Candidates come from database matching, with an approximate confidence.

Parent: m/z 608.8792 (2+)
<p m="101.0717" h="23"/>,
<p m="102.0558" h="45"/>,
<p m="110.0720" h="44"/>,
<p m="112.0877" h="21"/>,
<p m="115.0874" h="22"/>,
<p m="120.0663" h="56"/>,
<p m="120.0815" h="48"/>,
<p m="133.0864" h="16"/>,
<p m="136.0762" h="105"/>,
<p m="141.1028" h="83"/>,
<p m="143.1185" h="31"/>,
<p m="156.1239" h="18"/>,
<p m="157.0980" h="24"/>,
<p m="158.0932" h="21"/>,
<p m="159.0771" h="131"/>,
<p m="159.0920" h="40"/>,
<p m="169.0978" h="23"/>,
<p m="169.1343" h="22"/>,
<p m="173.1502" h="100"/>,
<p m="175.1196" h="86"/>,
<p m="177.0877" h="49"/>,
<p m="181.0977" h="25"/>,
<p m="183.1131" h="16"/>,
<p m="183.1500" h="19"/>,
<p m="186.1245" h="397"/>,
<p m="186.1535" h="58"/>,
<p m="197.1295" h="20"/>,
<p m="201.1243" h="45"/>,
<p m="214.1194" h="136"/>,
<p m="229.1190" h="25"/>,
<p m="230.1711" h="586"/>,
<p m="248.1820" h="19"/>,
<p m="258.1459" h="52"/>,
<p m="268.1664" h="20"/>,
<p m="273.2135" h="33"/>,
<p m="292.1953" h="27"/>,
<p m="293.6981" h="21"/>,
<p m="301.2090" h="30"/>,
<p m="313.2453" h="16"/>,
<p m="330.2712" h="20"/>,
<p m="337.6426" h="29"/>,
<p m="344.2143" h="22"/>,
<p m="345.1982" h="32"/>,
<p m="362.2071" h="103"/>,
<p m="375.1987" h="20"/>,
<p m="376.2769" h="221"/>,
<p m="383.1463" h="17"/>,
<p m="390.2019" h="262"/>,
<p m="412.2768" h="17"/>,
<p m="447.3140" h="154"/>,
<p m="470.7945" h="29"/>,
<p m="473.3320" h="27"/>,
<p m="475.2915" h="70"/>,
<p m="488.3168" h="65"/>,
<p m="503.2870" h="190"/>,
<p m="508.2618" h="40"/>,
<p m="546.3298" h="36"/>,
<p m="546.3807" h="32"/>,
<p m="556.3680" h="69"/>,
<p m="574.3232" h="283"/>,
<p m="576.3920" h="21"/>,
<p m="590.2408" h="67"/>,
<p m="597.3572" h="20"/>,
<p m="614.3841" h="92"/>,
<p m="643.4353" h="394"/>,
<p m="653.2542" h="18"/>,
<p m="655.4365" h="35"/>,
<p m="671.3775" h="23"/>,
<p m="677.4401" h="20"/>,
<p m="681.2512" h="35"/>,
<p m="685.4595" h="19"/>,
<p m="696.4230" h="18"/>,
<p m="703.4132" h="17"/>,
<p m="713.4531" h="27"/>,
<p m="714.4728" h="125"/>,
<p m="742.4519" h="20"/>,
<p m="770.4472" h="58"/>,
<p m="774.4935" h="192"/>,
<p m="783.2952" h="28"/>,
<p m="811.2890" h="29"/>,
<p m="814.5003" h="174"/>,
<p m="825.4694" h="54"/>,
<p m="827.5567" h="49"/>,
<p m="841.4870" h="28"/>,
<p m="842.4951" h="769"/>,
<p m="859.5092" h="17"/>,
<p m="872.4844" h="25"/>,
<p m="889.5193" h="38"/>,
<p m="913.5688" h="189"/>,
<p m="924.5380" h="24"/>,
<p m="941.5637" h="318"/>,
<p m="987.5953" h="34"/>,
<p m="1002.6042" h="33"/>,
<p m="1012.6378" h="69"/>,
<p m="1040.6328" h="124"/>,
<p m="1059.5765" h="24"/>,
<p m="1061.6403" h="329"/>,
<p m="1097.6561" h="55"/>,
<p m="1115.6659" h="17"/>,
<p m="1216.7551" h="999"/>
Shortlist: {"[+229.1629]-C[+57.0215]LAPVAK[+229.1629]": 0.99}
Elemental formula: C49[13C]8H99N11[15N]2O13S | Precursor error: +1.9 ppm | Bonds covered: 6 of 6 | Protein match: Glyceraldehyde-3-phosphate dehydrogenase (gapA, Q0K700) | Protein positions: 155-161 | Protein's organism: Cupriavidus necator | Observed mass: 1215.744 Da | Order not shown by the fragments: none
Peak labels: 376.2769 [y1]; 447.3140 [y2]; 546.3807 [y3]; 643.4353 [y4]; 714.4728 [y5]; 827.5567 [y6]; 390.2019 [b1]; 503.2870 [b2]; 574.3232 [b3]; 671.3775 [b4]; 770.4472 [b5]; 841.4870 [b6]; 362.2071 [a1]; 475.2915 [a2]; 546.3298 [a3]; 742.4519 [a5]; 1216.7551 [p]; 268.1664 [APV internal]; 230.1711 [whole tag]

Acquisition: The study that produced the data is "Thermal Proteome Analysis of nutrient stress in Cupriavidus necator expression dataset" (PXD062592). organism=Cupriavidus necator H16. Digestion was done with trypsin. Instrument | Q Exactive. Peaks come from MaxQuant's processed lists, in which most multiply charged fragments are given as 1+.